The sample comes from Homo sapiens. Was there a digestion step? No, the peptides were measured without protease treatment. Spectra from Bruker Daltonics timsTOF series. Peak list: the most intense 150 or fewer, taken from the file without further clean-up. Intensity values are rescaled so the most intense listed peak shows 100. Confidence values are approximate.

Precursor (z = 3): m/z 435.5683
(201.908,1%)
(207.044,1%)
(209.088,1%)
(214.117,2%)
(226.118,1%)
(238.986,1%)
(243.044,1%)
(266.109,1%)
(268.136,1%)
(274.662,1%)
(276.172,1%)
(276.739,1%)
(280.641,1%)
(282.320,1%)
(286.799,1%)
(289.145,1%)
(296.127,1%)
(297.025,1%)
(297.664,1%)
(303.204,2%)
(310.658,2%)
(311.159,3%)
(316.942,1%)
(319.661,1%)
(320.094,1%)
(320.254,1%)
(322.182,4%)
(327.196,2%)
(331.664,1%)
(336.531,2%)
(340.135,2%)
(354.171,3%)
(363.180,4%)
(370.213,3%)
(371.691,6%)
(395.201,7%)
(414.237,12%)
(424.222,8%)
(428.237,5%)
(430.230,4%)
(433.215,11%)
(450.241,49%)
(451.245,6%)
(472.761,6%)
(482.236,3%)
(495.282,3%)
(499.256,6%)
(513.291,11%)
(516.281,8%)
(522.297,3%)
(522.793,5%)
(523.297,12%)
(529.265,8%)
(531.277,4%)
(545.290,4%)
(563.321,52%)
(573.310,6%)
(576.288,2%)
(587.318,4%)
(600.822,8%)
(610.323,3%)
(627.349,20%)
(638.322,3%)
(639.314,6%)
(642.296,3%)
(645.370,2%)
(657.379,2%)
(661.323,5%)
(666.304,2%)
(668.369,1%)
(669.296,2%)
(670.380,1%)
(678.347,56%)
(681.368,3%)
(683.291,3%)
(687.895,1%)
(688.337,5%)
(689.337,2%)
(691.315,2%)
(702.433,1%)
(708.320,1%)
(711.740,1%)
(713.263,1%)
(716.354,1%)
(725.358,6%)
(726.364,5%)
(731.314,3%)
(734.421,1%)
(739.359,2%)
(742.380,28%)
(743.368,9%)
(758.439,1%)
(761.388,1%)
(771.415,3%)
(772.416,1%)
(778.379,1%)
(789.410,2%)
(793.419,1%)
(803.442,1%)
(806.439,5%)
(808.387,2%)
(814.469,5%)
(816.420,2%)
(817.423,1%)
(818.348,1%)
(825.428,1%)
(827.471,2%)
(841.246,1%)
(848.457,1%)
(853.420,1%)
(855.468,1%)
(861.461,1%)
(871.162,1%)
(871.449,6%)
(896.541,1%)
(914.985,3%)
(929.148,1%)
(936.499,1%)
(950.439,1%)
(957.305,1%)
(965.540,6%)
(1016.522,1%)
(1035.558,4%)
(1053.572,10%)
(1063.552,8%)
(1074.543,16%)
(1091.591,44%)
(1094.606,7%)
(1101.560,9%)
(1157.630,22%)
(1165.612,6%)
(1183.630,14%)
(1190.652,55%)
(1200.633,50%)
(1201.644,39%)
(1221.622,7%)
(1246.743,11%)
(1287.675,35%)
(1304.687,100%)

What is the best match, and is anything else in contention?
#1 NVREKDIQRF [99%]

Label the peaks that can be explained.
* 322.182 = y2 +RF
* 450.241 = y3 +Q
* 563.321 = y4 +I
* 678.347 = y5 +D
* 806.439 = y6 +K
* 1091.591 = y8 +RE
* 1190.652 = y9 +V
* 214.117 = b2 +NV
* 370.213 = b3 +R
* 499.256 = b4 +E
* 627.349 = b5 +K
* 742.380 = b6 +D
* 371.691 = b6 2+
* 855.468 = b7 +I
* 428.237 = b7 2+
* 433.215 = y3-NH3
* 661.323 = y5-NH3
* 789.410 = y6-NH3
* 1074.543 = y8-NH3
* 587.318 = y9-NH3 2+
* 482.236 = b4-NH3
* 610.323 = b5-NH3
* 725.358 = b6-NH3
* 363.180 = b6-NH3 2+
* 827.471 = a7
* 1304.687 = precursor
* 414.237 = int(REK)
* 529.265 = int(REKD)
* 451.245 = y3 M+1
* 726.364 = b6-NH3 M+1

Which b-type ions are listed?
b2, b3, b4, b5, b6 and b7.

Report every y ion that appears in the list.
y2, y3, y4, y5, y6, y8 and y9.

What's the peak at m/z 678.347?
The ion y5 accounts for m/z 678.347: the last 5 residues (DIQRF), charge 1+.